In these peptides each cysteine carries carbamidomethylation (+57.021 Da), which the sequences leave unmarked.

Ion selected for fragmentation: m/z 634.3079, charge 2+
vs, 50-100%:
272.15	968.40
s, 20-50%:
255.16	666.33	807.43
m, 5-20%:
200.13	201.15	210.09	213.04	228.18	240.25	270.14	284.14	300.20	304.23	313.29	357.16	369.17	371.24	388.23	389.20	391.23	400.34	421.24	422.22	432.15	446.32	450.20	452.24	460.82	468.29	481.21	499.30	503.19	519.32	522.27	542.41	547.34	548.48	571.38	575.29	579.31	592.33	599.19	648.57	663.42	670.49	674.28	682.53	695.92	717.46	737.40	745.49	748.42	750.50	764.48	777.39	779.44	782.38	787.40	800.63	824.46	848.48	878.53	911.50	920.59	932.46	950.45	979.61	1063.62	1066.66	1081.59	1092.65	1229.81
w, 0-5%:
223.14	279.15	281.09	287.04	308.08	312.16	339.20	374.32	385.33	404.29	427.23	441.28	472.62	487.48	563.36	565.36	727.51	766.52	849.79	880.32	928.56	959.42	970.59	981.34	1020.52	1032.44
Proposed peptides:
1) WIGSSASFQER [0.99]
Elemental formula: C56H82N16O18
Precursor mass error: +1.5 ppm
Intensity explained: 34%
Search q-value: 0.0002
Neutral mass: 1266.601 Da
Identified fragments:
- a2, 272.15
- b2, 300.20
- y2, 304.23
- b3-18, 339.20
- b3, 357.16
- y6^2, 369.17
- y4, 579.31
- y5, 666.33
- y6, 737.40
- y7-17, 807.43
- y7, 824.46
- y8, 911.50
- y9-18, 950.45
- y9, 968.40
- y10, 1081.59

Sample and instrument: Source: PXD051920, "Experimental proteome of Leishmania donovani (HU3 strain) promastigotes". Material from Leishmania donovani was analysed. Experimental condition: strain: HU3; material: promastigote cells; time: mid-logarithmic growth phase; medium: RPMI with 10% fetal bovine serum and hemin. Enzyme used for proteolysis: trypsin. Analysis was carried out on LTQ Orbitrap Velos. Expect fragment mass errors of up to 0.5 m/z.